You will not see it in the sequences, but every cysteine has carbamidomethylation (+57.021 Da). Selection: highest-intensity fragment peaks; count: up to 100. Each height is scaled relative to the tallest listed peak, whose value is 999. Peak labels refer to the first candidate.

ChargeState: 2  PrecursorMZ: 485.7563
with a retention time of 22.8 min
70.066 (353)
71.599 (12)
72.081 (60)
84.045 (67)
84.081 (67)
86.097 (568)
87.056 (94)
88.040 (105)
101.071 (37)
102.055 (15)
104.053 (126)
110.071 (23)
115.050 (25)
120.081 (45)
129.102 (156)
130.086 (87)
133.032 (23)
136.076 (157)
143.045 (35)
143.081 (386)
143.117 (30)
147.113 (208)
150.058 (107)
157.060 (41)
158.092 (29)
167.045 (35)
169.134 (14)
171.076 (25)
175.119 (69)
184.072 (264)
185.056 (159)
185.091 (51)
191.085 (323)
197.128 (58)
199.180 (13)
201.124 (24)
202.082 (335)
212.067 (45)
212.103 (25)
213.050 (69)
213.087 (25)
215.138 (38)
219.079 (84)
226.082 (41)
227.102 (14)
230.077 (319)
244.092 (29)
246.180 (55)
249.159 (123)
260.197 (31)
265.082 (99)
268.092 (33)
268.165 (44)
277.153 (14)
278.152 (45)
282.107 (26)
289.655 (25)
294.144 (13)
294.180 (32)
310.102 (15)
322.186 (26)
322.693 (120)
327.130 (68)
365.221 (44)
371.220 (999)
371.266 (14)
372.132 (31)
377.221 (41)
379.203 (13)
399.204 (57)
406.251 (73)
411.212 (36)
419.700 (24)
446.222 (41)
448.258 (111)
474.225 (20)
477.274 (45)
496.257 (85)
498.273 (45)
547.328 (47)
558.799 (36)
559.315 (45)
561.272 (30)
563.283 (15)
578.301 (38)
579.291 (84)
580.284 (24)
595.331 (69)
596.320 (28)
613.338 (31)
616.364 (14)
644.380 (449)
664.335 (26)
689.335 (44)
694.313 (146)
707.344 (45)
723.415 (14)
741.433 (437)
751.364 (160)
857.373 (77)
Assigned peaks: {"70.066": "Imm-P", "72.081": "Imm-V", "84.081": "Imm-K-NH3", "87.056": "a1+", "88.040": "Imm-D", "104.053": "Imm-M", "129.102": "y1-H2O+", "130.086": "y1-NH3+", "147.113": "y1+", "169.134": "int(PV-CO)", "185.091": "int(DP-CO)", "197.128": "int(PV)", "202.082": "a2+", "212.067": "b2-H2O+", "213.050": "b2-NH3+", "213.087": "int(DP)", "230.077": "b2+", "246.180": "y2+", "268.165": "int(PVA)", "294.180": "int(PPV)", "310.102": "b3-NH3+", "322.693": "y6++", "327.130": "b3+", "365.221": "int(PPVA)", "371.220": "y7++", "377.221": "y3+", "399.204": "int(PVAM)", "448.258": "y4+", "496.257": "int(PPVAM)", "498.273": "int(PVAMV)", "547.328": "y5+", "595.331": "int(PPVAMV)", "644.380": "y6+", "741.433": "y7+"}
Suggested sequence: NDPPVAMVK - high, 99%
Calculated mass: 969.4954 Da; Backbone bonds with an ion: 7 of 8; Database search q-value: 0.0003; Protein: Protein disulfide-isomerase (PSYICH_LOCUS4166, A0A9P0CMB4); Location: 70-78; Protein's organism: Psylliodes chrysocephalus

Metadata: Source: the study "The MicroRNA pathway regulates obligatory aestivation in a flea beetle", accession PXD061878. The specimen is from Psylliodes chrysocephalus. Conditions of this sample: material: whole body, adult females (pool of 4). Proteolysis: trypsin. Acquired on Q Exactive with HCD.